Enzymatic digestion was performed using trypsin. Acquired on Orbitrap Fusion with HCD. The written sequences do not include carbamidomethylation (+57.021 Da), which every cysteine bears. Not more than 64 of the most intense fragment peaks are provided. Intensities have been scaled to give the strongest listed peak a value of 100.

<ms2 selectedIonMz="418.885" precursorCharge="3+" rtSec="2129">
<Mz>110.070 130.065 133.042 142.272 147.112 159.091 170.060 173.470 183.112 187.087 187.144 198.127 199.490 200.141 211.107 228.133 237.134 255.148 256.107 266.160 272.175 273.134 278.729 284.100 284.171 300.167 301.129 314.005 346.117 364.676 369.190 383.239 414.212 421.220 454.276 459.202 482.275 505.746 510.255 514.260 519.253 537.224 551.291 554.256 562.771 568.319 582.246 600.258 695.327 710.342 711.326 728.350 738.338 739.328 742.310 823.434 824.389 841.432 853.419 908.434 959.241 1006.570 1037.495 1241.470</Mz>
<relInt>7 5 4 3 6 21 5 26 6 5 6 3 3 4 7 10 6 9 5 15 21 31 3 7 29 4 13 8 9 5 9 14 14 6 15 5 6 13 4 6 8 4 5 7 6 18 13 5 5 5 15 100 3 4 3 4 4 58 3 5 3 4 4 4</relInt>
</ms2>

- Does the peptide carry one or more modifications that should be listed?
  None.

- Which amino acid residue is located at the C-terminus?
  Residue: lysine (K).

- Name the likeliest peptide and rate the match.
  1. INWICNAVHK | 99%

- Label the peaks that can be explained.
  147.112 → y1 +K
284.171 → y2 +H
383.239 → y3 +V
454.276 → y4 +A
568.319 → y5 +N
728.350 → y6 +C
364.676 → y6++
841.432 → y7 +I
421.220 → y7++
514.260 → y8++ +W
228.133 → b2 +IN
414.212 → b3 +W
266.160 → y2-H2O
551.291 → y5-NH3
711.326 → y6-NH3
505.746 → y8-NH3++
562.771 → y9-NH3++
211.107 → b2-NH3
200.141 → a2
237.134 → VH internal
272.175 → WI-CO internal
273.134 → NW-CO internal
300.167 → WI internal
301.129 → NW internal
346.117 → CNA internal
459.202 → ICNA internal
110.070 → Imm-H
133.042 → Imm-C(cam)
159.091 → Imm-W

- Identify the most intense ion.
  Assignment for m/z 728.350: y6, i.e. the last 6 residues (CNAVHK), charge 1+.

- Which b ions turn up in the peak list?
  b2 and b3.